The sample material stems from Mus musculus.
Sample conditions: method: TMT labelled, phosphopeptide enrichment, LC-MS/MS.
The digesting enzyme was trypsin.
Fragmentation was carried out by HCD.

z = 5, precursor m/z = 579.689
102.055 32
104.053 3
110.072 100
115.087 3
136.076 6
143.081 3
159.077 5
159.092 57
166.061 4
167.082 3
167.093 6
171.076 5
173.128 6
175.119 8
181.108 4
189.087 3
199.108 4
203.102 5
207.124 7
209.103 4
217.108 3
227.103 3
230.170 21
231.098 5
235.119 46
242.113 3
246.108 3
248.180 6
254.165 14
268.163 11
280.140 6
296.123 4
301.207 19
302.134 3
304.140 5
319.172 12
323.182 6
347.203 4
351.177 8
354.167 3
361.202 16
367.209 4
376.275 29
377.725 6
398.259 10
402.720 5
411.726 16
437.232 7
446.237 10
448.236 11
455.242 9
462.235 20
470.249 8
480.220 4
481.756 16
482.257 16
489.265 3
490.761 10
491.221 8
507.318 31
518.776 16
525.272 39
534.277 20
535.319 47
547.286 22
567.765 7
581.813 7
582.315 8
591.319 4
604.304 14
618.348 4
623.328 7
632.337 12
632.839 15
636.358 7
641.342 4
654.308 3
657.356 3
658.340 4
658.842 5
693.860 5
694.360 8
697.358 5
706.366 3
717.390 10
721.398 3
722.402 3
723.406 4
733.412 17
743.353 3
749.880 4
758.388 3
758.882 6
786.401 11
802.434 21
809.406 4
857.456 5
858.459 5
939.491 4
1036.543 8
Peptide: [TMT6plex]-APHWTSASLTEAAAHPHS[Phospho]PEMK[TMT6plex] [almost certain]
PTMs: a TMT 6/10/11-plex tag on the N-terminus, phosphorylation on S18 and a TMT 6/10/11-plex tag on K22
Share of listed intensity explained: 74%
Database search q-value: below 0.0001
From protein: Microtubule-associated protein 2 (Map2, P20357)
Residues whose order the peaks leave open: L9-T10, E11-H15, P16-S18
Marked peaks: immonium E at 102.055, immonium M at 104.053, immonium H at 110.072, internal AA-CO at 115.087, internal AA at 143.081, internal SA at 159.077, immonium W at 159.092, internal TS-H2O at 171.076, internal AH-CO at 181.108, internal TS at 189.087, internal PE-CO at 199.108, internal TE-CO at 203.102, internal PH-CO at 207.124, internal AH at 209.103, internal PE at 227.103, whole tag at 230.170, internal TE at 231.098, internal PH at 235.119, internal SAS at 246.108, b3++ at 268.163, internal AAH at 280.140, b1 at 301.207, internal TEA at 302.134, internal AAAH at 351.177, b4++ at 361.202, y4++ at 367.209, y1 at 376.275, b2 at 398.259, b5-H2O++ at 402.720, b5++ at 411.726, b6-H2O++ at 446.237, b6++ at 455.242, y6-H3PO4++ at 470.249, b7-H2O++ at 481.756, b7-H2O++ iso1 at 482.257, b7++ at 490.761, y2 at 507.318, y7-H3PO4++ at 518.776, b8-H2O++ at 525.272, b8++ at 534.277, b3 at 535.319, y7++ at 567.765, b9-H2O++ at 581.813, b9-H2O++ iso1 at 582.315, y3-H2O at 618.348, b10-H2O++ at 632.337, b10-H2O++ iso1 at 632.839, y3 at 636.358, b10++ at 641.342, y10-H3PO4++ at 658.340, y10-H3PO4++ iso1 at 658.842, y11-H3PO4++ at 693.860, b4 at 721.398, y4 at 733.412, y12-H3PO4++ at 758.388, y5-H3PO4 at 802.434, y6-H3PO4 at 939.491, y7-H3PO4 at 1036.543